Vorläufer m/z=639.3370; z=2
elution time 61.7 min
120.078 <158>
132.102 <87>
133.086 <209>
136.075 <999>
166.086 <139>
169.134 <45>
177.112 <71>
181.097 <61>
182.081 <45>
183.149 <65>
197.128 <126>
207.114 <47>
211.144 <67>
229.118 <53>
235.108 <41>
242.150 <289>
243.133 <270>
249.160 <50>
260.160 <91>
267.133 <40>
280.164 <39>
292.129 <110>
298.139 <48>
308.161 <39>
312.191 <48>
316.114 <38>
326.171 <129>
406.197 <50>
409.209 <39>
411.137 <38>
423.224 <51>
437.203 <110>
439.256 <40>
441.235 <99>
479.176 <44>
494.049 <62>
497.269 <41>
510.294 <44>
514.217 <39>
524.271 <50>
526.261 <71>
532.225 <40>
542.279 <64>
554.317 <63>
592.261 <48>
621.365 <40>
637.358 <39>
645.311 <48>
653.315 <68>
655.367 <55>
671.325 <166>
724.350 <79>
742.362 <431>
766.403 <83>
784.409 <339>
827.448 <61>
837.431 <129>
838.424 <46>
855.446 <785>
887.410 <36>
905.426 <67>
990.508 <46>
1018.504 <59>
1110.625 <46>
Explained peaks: 132.10 (y1); 260.16 (y2); 423.22 (y3); 724.35 (y6); 211.14 (b2); 554.32 (b5); 655.37 (b6); 784.41 (b7); 855.45 (b8); 1018.50 (b9); 242.15 (y2-18); 243.13 (y2-17); 406.20 (y3-17); 637.36 (b6-18); 766.40 (b7-18); 837.43 (b8-18); 183.15 (a2); 827.45 (a8); 990.51 (a9); 207.11 (internal-AY-28); 235.11 (internal-AY); 292.13 (internal-YQ); 312.19 (internal-PIT); 441.24 (internal-PITE); 542.28 (internal-PITET); 671.33 (internal-PITETE); 136.08 (immonium Y)
Rank 1: IPITETEAYQL
Assignment confidence: 99%
Mods: none
Monoisotopic mass: 1276.6551 Da
Error: +3.4 ppm
Cleavages seen: 7 of 10
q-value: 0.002
Order not fixed by the main ion series: I1-P2, I3-E5

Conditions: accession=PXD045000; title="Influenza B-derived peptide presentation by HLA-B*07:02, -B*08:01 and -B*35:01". Source organism: Homo sapiens. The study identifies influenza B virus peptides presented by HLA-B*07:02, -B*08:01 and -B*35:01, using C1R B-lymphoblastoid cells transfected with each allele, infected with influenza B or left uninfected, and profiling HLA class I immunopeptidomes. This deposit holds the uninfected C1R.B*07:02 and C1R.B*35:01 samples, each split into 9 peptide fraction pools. Recorded for this sample: strain: C1R.B*35:01; material: B-lymphoblastoid cells; genotype: transfected with HLA-B*35:01; treatment: uninfected; extract: HLA class I peptides immunopurified with W6/32 antibody; fraction: pool 1. No enzymatic digestion preceded the measurement of these peptides. Mass spectrometer: Q Exactive.